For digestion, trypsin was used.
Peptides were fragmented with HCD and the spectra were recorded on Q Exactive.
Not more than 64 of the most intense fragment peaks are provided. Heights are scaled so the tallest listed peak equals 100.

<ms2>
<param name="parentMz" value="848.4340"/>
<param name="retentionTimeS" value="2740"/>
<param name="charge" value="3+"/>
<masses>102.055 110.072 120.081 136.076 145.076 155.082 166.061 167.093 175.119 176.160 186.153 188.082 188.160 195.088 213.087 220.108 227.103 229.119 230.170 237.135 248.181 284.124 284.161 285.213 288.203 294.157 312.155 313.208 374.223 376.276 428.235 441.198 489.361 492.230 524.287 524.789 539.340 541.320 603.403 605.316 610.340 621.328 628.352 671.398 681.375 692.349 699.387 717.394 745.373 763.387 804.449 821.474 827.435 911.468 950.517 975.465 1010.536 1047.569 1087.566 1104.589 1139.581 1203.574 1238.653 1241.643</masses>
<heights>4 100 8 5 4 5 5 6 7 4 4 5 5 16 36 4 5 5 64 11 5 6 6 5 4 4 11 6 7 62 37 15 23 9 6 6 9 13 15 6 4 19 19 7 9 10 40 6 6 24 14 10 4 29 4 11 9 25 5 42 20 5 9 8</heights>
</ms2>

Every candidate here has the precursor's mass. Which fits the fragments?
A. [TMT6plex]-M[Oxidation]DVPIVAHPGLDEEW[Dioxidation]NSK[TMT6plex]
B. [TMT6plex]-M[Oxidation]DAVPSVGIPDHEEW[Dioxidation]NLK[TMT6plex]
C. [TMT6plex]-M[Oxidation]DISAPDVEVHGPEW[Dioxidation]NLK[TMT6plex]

It is C, [TMT6plex]-M[Oxidation]DISAPDVEVHGPEW[Dioxidation]NLK[TMT6plex]. Totals of matched b and y ions: 2 for A, 6 for B and 16 for C.

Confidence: 90%
Assignments: immonium E (102.055), immonium H (110.072), internal-GP (155.082), internal-HG-CO (167.093), internal-HG (195.088), internal-PD (213.087), internal-PE (227.103), internal-DI (229.119), tag ion (230.170), internal-VH (237.135), internal-APD (284.124), internal-VHG (294.157), internal-PDV (312.155), y1 (376.276), b2-CH4SO (428.235), internal-PDVE (441.198), y2 (489.361), b2 (492.230), y6++ (524.287), y6++ M+1 (524.789), b3-CH4SO (541.320), y3 (603.403), b3 (605.316), y8++ (621.328), b4-CH4SO (628.352), b4 (692.349), b5-CH4SO (699.387), b5-H2O (745.373), b5 (763.387), y4-NH3 (804.449), y4 (821.474), b7-CH4SO (911.468), y5 (950.517), b7 (975.465), b8-CH4SO (1010.536), y6 (1047.569), y7-NH3 (1087.566), y7 (1104.589), b9-CH4SO (1139.581), b9 (1203.574), b10-CH4SO (1238.653), y8 (1241.643)